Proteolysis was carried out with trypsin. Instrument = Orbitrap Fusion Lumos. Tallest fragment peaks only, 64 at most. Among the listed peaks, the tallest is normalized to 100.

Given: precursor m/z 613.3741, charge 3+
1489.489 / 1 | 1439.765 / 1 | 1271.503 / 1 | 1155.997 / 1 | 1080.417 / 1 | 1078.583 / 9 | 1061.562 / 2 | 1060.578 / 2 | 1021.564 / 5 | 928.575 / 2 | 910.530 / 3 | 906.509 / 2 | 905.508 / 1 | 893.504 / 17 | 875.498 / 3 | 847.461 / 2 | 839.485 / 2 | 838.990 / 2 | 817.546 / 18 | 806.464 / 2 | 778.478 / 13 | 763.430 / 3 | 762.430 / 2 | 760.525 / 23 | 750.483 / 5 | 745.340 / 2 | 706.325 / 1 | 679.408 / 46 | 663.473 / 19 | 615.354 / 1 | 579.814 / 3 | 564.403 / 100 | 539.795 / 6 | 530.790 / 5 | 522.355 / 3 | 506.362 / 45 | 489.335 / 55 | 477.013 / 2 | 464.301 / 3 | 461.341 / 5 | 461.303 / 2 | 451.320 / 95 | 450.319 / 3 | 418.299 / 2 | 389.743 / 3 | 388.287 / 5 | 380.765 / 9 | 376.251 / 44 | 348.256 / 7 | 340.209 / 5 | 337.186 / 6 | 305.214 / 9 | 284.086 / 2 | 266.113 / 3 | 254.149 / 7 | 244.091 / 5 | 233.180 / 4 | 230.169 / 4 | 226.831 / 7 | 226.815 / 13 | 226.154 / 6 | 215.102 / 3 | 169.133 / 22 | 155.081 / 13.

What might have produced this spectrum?
[+304.2071]-AIW[+3.9949]VDQGPVLK[+304.2071]
Confidence: 90%

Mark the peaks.
451.32 y1
564.40 y2
663.47 y3
760.53 y4
380.77 y4++
817.55 y5
376.25 b1
489.34 b2
679.41 b3
778.48 b4
893.50 b5
1021.56 b6
1078.58 b7
928.58 y6-NH3
875.50 b5-H2O
1060.58 b7-H2O
1061.56 b7-NH3
348.26 a1
461.34 a2
750.48 a4
155.08 int GP
215.10 int VD
244.09 int DQ
254.15 int GPV
305.21 intact tag

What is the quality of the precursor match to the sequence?
m/z calculated: 613.3726. Resulting error: +2.5 ppm.

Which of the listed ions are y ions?
y1, y2, y3, y4 and y5.

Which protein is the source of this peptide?
Large ribosomal subunit protein uL22 (rplV, Q6MJ19), residues 73 to 83.